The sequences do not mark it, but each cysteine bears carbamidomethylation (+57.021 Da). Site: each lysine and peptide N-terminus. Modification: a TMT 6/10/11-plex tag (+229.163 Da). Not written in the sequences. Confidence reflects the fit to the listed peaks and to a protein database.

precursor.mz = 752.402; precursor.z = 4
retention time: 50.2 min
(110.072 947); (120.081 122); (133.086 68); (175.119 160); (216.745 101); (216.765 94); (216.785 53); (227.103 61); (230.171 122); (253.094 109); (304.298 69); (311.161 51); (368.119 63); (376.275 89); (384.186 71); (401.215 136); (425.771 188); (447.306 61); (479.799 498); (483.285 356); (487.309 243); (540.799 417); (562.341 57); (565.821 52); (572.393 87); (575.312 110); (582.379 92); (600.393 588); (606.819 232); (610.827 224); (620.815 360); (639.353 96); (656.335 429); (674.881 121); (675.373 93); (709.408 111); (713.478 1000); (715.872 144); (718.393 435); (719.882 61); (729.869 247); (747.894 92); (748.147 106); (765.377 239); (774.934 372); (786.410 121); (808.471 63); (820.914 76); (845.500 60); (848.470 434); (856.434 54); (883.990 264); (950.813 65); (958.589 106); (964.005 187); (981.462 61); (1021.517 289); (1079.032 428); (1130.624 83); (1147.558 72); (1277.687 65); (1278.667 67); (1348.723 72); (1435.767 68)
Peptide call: VASILHDDCAFLSAFGDLSKPER - very high, 99%
Modified residues: only the fixed ones; Elemental formula: C128[13C]8H214N32[15N]2O40S; Backbone bonds with an ion: 17 of 22; Source protein: Endoplasmic reticulum resident protein 44 (Erp44, A6KJF6); Protein's organism: Rattus norvegicus
Ion assignments: 110.07 [H immonium], 120.08 [F immonium], 175.12 [y1], 227.10 [PE internal], 230.17 [cleaved tag], 253.09 [HD internal], 368.12 [HDD internal], 384.19 [y3-NH3], 401.22 [y3], 425.77 [b6++], 479.80 [y6++], 483.29 [b7++], 487.31 [b3], 540.80 [b8++], 565.82 [y8++], 582.38 [b4-H2O], 600.39 [b4], 620.82 [b9++], 639.35 [y9++], 656.34 [b10++], 674.88 [y10++], 713.48 [b5], 718.39 [y11++], 729.87 [b11++], 747.89 [precursor-H2O++++], 748.15 [precursor-NH3++++], 765.38 [y18+++], 774.93 [y12++], 786.41 [b12++], 820.91 [b13-H2O++], 845.50 [y5], 848.47 [y13++], 856.43 [b14-H2O++], 883.99 [y14++], 958.59 [y6], 964.01 [y15++], 1021.52 [y16++], 1079.03 [y17++], 1147.56 [y18++], 1435.77 [y11]

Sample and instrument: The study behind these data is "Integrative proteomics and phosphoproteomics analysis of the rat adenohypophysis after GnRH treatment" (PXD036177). Organism: Rattus norvegicus. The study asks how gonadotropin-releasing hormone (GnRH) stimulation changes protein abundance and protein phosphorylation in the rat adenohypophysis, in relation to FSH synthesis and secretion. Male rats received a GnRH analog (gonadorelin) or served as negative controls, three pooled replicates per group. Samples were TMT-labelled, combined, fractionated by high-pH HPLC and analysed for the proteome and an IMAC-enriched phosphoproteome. Experimental condition: material: adenohypophysis; multiplexed conditions: negative control and GnRH (gonadorelin) treated. Enzymatic digestion was performed using trypsin. Note that the data were acquired on Q Exactive HF with HCD fragmentation.